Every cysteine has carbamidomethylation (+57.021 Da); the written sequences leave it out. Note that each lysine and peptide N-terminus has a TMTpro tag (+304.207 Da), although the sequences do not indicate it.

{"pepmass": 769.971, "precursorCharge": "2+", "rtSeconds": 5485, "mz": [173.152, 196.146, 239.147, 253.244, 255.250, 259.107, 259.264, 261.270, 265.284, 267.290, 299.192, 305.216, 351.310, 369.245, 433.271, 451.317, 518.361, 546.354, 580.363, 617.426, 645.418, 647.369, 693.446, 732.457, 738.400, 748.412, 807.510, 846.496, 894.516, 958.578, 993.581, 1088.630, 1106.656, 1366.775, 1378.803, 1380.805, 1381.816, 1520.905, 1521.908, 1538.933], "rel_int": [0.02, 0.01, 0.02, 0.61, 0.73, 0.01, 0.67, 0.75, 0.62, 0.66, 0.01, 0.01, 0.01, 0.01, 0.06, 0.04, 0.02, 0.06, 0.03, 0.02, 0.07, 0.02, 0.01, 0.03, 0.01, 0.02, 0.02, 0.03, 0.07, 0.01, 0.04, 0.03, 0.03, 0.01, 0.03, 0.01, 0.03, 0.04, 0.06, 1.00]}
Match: QIVSNLEK (prob. 60%) or QLVSNLEK (prob. 30%)
Peak identities for the leading candidate:
ion	m/z
prec	1538.933
y5	894.516
b3	645.418
b1	433.271
b2	546.354
y6	993.581
y1	451.317
b7	1088.630
b5	846.496
y7	1106.656
y2	580.363
b4	732.457
a3	617.426
a2	518.361
y3	693.446

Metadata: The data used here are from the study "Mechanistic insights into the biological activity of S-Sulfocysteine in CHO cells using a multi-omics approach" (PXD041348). The sample material stems from Cricetulus griseus. Conditions of this sample: run type: fraction series; strain: CHO-K1 GS; material: cells; extract: tryptic peptides, high pH reversed-phase fraction; fraction: fraction 3. The digesting enzyme was trypsin. The mass spectrometer used for acquisition was timsTOF Pro.